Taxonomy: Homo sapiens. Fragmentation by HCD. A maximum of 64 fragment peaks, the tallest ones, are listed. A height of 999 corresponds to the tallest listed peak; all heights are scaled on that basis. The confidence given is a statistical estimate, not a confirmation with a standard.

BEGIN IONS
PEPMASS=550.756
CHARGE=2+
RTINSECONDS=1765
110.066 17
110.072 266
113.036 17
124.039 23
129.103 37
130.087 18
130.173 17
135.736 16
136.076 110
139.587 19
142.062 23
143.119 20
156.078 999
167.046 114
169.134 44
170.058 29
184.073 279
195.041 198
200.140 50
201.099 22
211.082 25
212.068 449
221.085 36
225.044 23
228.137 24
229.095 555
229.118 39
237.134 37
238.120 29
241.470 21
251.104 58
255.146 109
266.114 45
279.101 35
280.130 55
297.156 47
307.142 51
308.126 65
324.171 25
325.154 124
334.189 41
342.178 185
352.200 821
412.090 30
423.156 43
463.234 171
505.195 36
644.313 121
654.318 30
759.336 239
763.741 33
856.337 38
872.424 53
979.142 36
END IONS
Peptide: NNIDYEPVH (confident, 99%)
Modified residues: none
Calculated monoisotopic mass: 1099.4934 Da
Backbone bonds with an ion: 6 of 8
Protein: 5'-nucleotidase domain-containing protein 3 (NT5DC3, Q86UY8)
Organism: Homo sapiens
Observed mass: 1099.497 Da
Fragment annotation: y1+ at 156.078; y3+ at 352.200; b2+ at 229.095; b2-NH3+ at 212.068; imm(H) at 110.072; y6+ at 759.336; b3+ at 342.178; y4-H2O+ at 463.234; b3-NH3+ at 325.154; y5+ at 644.313; imm(Y) at 136.076; y2+ at 255.146; internal DY-CO at 251.104; y7+ at 872.424; internal NI-CO at 200.140; y3-H2O+ at 334.189; internal ID at 229.118; y2-H2O+ at 237.134; internal DYEP at 505.195; internal DY at 279.101; b3-H2O+ at 324.171; b2-H2O+ at 211.082; internal NI at 228.137; a2+ at 201.099